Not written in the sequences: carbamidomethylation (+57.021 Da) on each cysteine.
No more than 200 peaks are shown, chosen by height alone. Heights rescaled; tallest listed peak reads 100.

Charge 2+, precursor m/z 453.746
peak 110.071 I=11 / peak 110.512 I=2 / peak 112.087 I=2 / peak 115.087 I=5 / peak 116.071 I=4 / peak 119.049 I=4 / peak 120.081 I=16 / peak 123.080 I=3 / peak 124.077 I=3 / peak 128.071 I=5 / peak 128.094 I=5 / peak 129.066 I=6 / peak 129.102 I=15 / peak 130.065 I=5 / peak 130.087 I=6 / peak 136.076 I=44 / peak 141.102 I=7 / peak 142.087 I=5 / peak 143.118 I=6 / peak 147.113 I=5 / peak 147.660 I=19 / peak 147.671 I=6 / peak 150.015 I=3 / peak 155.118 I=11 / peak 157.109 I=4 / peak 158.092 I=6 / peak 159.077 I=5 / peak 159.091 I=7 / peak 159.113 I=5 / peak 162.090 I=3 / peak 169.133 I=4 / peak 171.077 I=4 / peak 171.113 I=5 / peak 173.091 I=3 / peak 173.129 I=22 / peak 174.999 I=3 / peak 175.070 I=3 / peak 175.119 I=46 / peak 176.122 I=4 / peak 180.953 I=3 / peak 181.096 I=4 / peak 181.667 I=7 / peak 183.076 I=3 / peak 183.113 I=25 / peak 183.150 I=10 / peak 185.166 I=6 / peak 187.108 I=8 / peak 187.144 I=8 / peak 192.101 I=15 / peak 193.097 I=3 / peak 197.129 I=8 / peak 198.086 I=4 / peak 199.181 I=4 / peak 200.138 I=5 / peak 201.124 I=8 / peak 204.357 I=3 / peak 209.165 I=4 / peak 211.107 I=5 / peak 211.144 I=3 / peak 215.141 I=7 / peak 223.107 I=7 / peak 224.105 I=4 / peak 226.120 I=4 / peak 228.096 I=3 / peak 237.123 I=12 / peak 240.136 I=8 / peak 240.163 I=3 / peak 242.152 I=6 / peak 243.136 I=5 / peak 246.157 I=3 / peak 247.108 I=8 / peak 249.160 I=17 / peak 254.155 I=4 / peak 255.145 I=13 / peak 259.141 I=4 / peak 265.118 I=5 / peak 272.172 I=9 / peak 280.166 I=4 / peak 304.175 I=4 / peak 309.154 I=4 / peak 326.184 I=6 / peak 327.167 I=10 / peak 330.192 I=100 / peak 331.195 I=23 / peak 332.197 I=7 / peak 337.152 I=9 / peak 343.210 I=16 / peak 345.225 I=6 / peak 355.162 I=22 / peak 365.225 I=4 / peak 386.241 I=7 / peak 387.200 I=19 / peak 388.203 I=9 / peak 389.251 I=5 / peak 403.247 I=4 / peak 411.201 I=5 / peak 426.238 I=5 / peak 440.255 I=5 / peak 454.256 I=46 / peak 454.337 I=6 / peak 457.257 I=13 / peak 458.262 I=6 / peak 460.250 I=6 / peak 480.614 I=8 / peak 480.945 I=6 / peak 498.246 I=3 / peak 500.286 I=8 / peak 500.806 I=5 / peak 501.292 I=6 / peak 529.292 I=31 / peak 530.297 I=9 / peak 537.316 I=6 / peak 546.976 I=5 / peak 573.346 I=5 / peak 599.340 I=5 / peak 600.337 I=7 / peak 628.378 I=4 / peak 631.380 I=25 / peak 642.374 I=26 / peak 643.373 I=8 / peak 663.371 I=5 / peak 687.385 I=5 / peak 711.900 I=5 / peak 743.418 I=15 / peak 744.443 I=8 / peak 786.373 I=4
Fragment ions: 175.119 y1 | 272.172 y2 | 343.210 y3 | 529.292 y4 | 642.374 y5 | 743.418 y6 | 265.118 b2 | 157.109 y1-H2O | 158.092 y1-NH3 | 255.145 y2-NH3 | 326.184 y3-NH3 | 247.108 b2-H2O | 237.123 a2 | 112.087 R-NH3 immonium | 136.076 Y immonium | 159.091 W immonium | 176.122 y1 iso1 | 530.297 y4 iso1 | 643.373 y5 iso1
Hits:
1. YTLWAPR 0.99
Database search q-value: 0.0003
Organism: Mycobacterium tuberculosis
Precursor neutral mass: 905.477 Da

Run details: The biological source of the sample is Mycobacterium tuberculosis H37Rv. Digestion was done with trypsin. The spectra were recorded on Orbitrap Eclipse.